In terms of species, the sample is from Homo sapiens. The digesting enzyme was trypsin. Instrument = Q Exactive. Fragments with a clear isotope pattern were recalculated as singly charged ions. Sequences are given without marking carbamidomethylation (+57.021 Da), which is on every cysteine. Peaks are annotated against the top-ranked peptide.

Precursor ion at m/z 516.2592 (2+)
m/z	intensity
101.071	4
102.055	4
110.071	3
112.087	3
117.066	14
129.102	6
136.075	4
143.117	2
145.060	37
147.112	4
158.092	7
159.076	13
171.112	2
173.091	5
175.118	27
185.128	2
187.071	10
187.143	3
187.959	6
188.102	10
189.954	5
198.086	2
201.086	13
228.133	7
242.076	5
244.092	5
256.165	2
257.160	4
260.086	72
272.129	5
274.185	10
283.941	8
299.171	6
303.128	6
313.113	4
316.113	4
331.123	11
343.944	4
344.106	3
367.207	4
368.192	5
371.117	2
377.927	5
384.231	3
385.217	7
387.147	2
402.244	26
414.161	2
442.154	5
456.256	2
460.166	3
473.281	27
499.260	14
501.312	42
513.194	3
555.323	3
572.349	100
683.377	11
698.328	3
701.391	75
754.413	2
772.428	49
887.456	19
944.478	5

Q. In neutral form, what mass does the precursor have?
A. Computed: 1030.504 Da. Method: (m/z − 1.00728) × 2.

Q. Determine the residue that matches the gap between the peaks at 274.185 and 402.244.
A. Gap 128.059: glutamine (Q), residue mass 128.059.

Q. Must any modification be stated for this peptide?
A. No, none to report.

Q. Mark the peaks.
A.
  175.118 y1
  274.185 y2
  402.244 y3
  501.312 y4
  572.349 y5
  701.391 y6
  772.428 y7
  887.456 y8
  944.478 y9
  145.060 b2
  260.086 b3
  331.123 b4
  460.166 b5
  158.092 y1-NH3
  257.160 y2-NH3
  384.231 y3-H2O
  385.217 y3-NH3
  555.323 y5-NH3
  683.377 y6-H2O
  754.413 y7-H2O
  242.076 b3-H2O
  313.113 b4-H2O
  442.154 b5-H2O
  513.194 b6-H2O
  117.066 a2
  303.128 a4
  143.117 internal AV-CO
  159.076 internal DA-CO
  171.112 internal AV
  173.091 internal AE-CO
  187.071 internal DA
  201.086 internal AE
  228.133 internal VQ
  244.092 internal GDA
  299.171 internal AVQ
  316.113 internal DAE
  387.147 internal DAEA
  101.071 immonium Q
  102.055 immonium E
  112.087 immonium R-NH3

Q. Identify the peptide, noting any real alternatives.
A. SGDAEAVQVR (prob. 0.99)

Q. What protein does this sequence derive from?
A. Synaptotagmin-like protein 1 (SYTL1, Q8IYJ3), residues 258 to 267.

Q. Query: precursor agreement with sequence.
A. By calculation the m/z is 516.2594, which means an error of -0.5 ppm.